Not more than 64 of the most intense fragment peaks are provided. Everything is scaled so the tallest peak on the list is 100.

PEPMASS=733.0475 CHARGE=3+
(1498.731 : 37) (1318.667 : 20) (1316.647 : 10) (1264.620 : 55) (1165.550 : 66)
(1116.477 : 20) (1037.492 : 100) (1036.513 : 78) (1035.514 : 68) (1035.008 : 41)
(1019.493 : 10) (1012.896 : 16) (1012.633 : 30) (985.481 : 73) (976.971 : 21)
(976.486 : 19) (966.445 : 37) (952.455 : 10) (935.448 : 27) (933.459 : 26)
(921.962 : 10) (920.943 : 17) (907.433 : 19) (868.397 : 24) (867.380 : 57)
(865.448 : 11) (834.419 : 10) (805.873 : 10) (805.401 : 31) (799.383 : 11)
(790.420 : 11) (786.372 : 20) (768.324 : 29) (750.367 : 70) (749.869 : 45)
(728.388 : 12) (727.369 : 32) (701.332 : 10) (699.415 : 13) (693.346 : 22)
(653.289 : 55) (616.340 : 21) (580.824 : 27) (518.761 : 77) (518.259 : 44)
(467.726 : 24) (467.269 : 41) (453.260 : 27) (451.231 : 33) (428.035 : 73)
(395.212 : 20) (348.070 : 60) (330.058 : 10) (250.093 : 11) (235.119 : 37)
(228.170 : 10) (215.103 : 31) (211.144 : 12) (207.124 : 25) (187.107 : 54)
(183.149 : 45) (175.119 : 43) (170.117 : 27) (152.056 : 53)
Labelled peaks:
y1: 175.119
y3: 451.231
y5: 653.289
y6: 768.324
y7: 867.380
y8: 966.445
y9: 1037.492
y10: 1165.550
y11: 1264.620
y12^2: 701.332
y13: 1498.731
y13^2: 749.869
y17^2: 985.481
y18^2: 1035.008
b2: 228.170
b6: 699.415
b8^2: 467.269
b10^2: 580.824
b11^2: 616.340
y9-H2O: 1019.493
y17-H2O^2: 976.486
y17-NH3^2: 976.971
b2-NH3: 211.144
b16-NH3^2: 865.448
precursor-NH3^3: 727.369
int VD-CO: 187.107
int PH-CO: 207.124
int VD: 215.103
int PH: 235.119
y13^2 M+1: 750.367
y18^2 M+1: 1035.514
Proposed peptide: KVETLQPHVQAVVDSDFER
Confidence in the match: 0.99
Modified residues: none
Calculated monoisotopic mass: 2196.1175 Da
Explained intensity: 57%
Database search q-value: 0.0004
Protein: Amidase family protein (CCNA_01384, A0A0H3C7T1)
Location: 62-80

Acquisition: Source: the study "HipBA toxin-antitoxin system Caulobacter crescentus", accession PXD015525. Derived from Caulobacter vibrioides NA1000. Cells lysed by pressure disruption, TCA/acetone protein precipitation, Lys-C/trypsin digestion, SCX fractionation, Fe-IMAC phosphopeptide enrichment; nano-LC C18 reversed phase, Q Exactive data-dependent MS/MS, positive mode. Sample details: strain: NA1000; material: cells; genotype: wild type; time: exponential phase; medium: PYE; extract: SCX fraction, IMAC phosphopeptide enrichment. Digestion was done with trypsin. How were the spectra acquired? On Q Exactive, using HCD.